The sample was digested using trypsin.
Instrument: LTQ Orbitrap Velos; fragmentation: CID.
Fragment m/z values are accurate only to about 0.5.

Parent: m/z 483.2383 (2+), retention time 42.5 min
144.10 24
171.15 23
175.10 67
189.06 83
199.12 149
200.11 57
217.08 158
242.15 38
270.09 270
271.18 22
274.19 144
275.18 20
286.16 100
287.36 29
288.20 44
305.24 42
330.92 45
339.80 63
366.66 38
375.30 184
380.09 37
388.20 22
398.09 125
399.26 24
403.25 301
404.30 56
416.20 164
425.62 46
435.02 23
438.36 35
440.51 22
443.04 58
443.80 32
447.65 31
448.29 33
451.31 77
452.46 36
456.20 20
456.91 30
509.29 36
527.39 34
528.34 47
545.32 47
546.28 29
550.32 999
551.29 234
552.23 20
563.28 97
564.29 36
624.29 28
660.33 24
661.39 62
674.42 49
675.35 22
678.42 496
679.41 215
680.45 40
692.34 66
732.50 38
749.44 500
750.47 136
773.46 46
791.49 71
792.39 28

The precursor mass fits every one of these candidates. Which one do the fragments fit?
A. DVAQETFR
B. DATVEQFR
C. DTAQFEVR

The answer is DTAQFEVR, option C. The counts of b and y ions that match are 6 for A, 6 for B and 15 for C.

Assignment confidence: 99%
Fragment annotation: y4 = 550.32, y6 = 749.44, y5 = 678.42, y3 = 403.25, b3-H2O = 270.09, y4 13C = 551.29, y5 13C = 679.41, y6^2 = 375.30, b4 = 416.20, b2 = 217.08, b2-H2O = 199.12, y2 = 274.19, y6 13C = 750.47, b5 = 563.28, a2 = 189.06, b7 = 791.49, y1 = 175.10, b6 = 692.34, y5-NH3 = 661.39, y3 13C = 404.30, b5-H2O = 545.32, b7-H2O = 773.46, b3 = 288.20, b5 13C = 564.29, b7 13C = 792.39, y5-H2O = 660.33, a4 = 388.20